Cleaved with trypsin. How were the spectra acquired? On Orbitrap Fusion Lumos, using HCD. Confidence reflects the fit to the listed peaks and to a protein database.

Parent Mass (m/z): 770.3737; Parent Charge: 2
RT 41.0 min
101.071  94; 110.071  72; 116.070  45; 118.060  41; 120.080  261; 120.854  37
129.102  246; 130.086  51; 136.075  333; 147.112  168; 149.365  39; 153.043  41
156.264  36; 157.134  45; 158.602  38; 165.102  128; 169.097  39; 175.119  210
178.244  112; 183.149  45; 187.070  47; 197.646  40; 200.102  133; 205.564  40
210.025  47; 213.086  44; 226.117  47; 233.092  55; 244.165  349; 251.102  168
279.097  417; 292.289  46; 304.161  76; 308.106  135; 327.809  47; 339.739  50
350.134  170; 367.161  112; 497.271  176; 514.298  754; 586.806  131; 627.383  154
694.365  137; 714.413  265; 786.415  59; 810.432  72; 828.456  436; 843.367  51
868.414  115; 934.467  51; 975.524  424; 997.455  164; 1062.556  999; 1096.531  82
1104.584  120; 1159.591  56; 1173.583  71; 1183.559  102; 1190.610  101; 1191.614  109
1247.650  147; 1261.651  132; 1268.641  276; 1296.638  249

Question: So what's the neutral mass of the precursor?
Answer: M = (m/z − 1.00728) × 2 = 1538.733 Da.

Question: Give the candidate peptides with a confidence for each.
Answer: YDAQSFNSLPIER (0.99)

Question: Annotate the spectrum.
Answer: 101.071 [immonium Q]; 120.080 [immonium F]; 136.075 [immonium Y]; 175.119 [y1]; 187.070 [int DA]; 200.102 [int AQ]; 251.102 [a2]; 279.097 [b2]; 304.161 [y2]; 350.134 [b3]; 497.271 [y4-NH3]; 514.298 [y4]; 586.806 [y10-H2O^2]; 627.383 [y5]; 714.413 [y6]; 828.456 [y7]; 975.524 [y8]; 1062.556 [y9]; 1173.583 [y10-NH3]; 1190.610 [y10]; 1191.614 [y10 iso1]; 1261.651 [y11]

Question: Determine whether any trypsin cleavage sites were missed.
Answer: No.

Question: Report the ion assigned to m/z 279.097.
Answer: Identity of m/z 279.097: b2 - the first 2 residues (YD), charge 1+.